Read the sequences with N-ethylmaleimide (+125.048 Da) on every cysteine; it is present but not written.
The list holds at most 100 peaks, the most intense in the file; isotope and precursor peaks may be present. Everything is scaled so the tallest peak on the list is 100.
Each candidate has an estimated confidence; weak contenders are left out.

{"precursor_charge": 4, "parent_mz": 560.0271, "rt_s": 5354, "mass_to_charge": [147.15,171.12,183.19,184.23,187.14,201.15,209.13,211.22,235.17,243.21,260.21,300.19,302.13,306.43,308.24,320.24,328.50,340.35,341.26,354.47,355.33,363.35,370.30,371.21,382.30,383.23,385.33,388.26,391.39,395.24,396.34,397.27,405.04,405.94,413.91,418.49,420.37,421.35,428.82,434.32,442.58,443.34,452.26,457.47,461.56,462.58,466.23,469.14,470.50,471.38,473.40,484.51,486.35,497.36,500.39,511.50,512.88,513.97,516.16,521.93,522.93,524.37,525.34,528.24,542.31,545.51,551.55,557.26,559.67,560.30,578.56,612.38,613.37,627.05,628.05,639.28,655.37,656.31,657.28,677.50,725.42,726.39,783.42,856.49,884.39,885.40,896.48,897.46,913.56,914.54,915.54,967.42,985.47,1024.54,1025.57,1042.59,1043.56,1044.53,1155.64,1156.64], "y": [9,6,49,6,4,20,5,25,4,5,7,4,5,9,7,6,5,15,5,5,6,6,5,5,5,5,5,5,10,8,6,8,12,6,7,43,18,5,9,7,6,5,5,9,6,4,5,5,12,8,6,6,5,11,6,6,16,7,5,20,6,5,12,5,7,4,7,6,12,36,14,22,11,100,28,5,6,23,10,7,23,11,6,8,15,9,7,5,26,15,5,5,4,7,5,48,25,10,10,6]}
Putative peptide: VAHSFNCTPIEGMLSHQLK [firm, 99%]
Precursor mass error: +1.1 ppm
Matched intensity: 52%
Precursor neutral mass: 2236.079 Da
Residues the ladder does not order: V1-A2
Fragment matches: y1 at 147.15 | y2 at 260.21 | y3 at 388.26 | y4 at 525.34 | y5 at 612.38 | y6 at 725.42 | y7 at 856.49 | y7 2+ at 428.82 | y8 at 913.56 | y8 2+ at 457.47 | y9 at 1042.59 | y9 2+ at 521.93 | y10 at 1155.64 | y10 2+ at 578.56 | y11 2+ at 627.05 | y11 3+ at 418.49 | y12 2+ at 677.50 | b2 at 171.12 | b3 at 308.24 | b4 at 395.24 | b5 at 542.31 | b6 at 656.31 | b7 at 884.39 | b8 at 985.47 | y2-NH3 at 243.21 | y3-H2O at 370.30 | y3-NH3 at 371.21 | y8-NH3 at 896.48 | y9-H2O 2+ at 512.88 | b6-NH3 at 639.28 | b8-H2O at 967.42 | y5 isotope at 613.37 | b6 isotope at 657.28 | y6 isotope at 726.39 | b7 isotope at 885.40 | y8-NH3 isotope at 897.46 | y8 isotope at 914.54 | y9 isotope at 1043.56 | y10 isotope at 1156.64

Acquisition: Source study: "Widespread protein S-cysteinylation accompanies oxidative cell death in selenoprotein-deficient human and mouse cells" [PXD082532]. The study covers Homo sapiens and Mus musculus. Recorded for this sample: extract: in-gel tryptic digest. The digest was prepared with trypsin. Spectra were recorded on Orbitrap Fusion Lumos using HCD fragmentation. Expect fragment mass errors of up to 0.5 m/z.